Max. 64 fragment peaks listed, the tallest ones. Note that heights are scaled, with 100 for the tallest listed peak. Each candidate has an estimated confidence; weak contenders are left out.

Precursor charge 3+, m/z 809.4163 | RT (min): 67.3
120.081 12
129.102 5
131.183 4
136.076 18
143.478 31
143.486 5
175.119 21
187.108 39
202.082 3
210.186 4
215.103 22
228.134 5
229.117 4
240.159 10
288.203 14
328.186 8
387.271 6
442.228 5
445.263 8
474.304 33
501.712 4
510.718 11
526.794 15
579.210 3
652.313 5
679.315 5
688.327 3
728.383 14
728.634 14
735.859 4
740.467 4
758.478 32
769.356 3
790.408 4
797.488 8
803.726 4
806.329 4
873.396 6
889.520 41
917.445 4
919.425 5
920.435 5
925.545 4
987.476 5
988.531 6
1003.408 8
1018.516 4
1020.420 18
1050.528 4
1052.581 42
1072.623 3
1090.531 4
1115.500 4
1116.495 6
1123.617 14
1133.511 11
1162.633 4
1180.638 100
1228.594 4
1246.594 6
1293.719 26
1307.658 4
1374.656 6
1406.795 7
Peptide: unknown

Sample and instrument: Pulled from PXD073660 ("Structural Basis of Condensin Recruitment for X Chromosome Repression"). The sample is from Caenorhabditis elegans. Sample details: treatment: BS3 cross-linking; dose: 0.5 mM BS3; extract: in-gel trypsin digest of cross-linked bands. The proteins had been digested by trypsin. Mass spectrometer: Orbitrap Ascend.